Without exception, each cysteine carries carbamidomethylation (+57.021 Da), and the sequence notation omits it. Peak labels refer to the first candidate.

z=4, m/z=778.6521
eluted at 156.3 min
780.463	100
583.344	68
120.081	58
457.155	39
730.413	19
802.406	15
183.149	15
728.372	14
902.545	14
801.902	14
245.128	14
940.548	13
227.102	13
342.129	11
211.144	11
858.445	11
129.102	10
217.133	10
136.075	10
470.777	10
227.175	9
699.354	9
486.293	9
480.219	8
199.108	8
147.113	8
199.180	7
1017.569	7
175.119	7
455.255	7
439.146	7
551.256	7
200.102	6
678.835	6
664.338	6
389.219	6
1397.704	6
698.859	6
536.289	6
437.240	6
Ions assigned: 147.11 y1 +K; 486.29 y4 +PIE; 583.34 y5 +P; 730.41 y6 +F; 940.55 y8 +PL; 470.78 y8(2+); 698.86 y12(2+); 389.22 b3 +M(+15.99)KL; 536.29 b4 +F; 678.84 b11(2+); 728.37 b12(2+) +V; 801.90 b13(2+) +F; 858.45 b14(2+) +I; 129.10 y1-H2O; 183.15 int. IP-CO; 199.11 int. PE-CO; 211.14 int. IP; 217.13 int. PF-CO; 227.10 int. PE; 245.13 int. PF; 342.13 int. EDP; 437.24 int. PPIE; 457.16 int. PEDD; 120.08 imm. F; 699.35 y12(2+) iso1; 802.41 b13(2+) iso1
Best candidate: M(+15.99)KLFGFKEDPFVFIPEDDPLFPPIEK
Posterior probability: 0.90
Alternatives: n/a
Bonds covered: 11 of 25
From protein: RNA cytosine C(5)-methyltransferase NSUN2 (NSUN2, Q08J23)
Protein's organism: Homo sapiens
Residues whose order the peaks leave open: M1-L3, G5-F11, P15-D18, P19-L20, P23-E25

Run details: The sample originates from Homo sapiens. For digestion, trypsin was used. Fragment ions were generated by HCD.